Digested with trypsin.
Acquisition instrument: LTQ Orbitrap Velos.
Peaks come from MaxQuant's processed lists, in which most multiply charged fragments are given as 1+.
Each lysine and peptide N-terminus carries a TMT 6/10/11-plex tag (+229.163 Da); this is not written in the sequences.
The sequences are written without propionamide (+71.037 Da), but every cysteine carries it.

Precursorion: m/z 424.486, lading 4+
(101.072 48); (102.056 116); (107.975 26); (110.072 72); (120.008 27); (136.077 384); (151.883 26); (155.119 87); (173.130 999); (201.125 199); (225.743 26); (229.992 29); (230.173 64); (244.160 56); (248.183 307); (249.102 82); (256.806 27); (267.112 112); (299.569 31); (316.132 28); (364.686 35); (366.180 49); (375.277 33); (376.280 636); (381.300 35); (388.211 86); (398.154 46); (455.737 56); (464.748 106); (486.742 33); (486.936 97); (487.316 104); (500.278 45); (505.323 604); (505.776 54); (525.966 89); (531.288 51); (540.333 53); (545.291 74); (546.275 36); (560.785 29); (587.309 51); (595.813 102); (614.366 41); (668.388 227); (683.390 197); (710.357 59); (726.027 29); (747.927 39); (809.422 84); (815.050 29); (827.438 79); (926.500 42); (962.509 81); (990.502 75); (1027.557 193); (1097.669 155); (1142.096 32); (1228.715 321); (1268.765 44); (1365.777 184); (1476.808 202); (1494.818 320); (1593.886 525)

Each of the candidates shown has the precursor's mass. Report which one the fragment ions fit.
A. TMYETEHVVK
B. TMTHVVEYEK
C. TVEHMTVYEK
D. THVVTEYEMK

Choice C (TVEHMTVYEK). Tally of matched b and y ions: 1 for A, 5 for B, 8 for C and 1 for D.

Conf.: almost certain
Assignments: 102.056 = Imm-E; 110.072 = Imm-H; 136.077 = Imm-Y; 230.173 = cleaved tag; 244.160 = y2-H2O++; 366.180 = internal-VEH; 376.280 = y1; 398.154 = internal-EHM; 455.737 = b6-H2O++; 464.748 = b6++; 487.316 = y2-H2O; 500.278 = y6++; 505.323 = y2; 595.813 = b8++; 668.388 = y3; 809.422 = b5-H2O; 827.438 = b5; 1027.557 = b7